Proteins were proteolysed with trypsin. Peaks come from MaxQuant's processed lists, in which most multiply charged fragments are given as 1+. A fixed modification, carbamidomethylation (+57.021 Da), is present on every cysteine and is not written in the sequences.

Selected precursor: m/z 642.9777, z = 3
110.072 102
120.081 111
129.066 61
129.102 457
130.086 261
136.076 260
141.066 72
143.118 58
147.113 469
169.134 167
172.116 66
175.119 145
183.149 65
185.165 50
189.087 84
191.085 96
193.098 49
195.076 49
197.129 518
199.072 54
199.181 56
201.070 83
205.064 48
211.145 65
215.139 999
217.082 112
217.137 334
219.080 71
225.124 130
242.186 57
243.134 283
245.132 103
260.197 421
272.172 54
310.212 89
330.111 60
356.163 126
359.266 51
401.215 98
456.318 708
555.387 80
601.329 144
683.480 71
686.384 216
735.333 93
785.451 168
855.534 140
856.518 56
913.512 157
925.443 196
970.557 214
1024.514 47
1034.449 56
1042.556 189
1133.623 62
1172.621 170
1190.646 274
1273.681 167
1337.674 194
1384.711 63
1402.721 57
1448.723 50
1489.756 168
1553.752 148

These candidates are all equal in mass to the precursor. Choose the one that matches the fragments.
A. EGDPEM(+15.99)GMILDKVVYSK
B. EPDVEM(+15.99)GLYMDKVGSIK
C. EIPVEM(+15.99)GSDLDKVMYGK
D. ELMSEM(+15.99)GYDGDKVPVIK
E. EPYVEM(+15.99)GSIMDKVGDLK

Final answer: D, ELMSEM(+15.99)GYDGDKVPVIK. Match counts for b and y ions: 1 for A, 2 for B, 2 for C, 13 for D and 2 for E.

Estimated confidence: very high
Annotation: 147.113 -> y1, 260.197 -> y2, 359.266 -> y3, 456.318 -> y4, 555.387 -> y5, 683.480 -> y6, 855.534 -> y8, 970.557 -> y9, 1133.623 -> y10, 1190.646 -> y11, 1337.674 -> y12, 1553.752 -> y14, 243.134 -> b2, 129.102 -> y1-H2O, 130.086 -> y1-NH3, 242.186 -> y2-H2O, 1273.681 -> y12-CH4SO, 1402.721 -> y13-CH4SO, 1448.723 -> y13-H2O, 1489.756 -> y14-CH4SO, 225.124 -> b2-H2O, 356.163 -> b3-H2O, 215.139 -> a2, 169.134 -> int. VP-CO, 189.087 -> int. SE-CO, 191.085 -> int. MS-CO, 197.129 -> int. VP, 199.072 -> int. SE-H2O, 201.070 -> int. MS-H2O, 205.064 -> int. M(+15.99)G, 217.082 -> int. SE, 217.137 -> int. LM-CO, 219.080 -> int. MS, 245.132 -> int. LM, 310.212 -> int. PVI, 136.076 -> immonium Y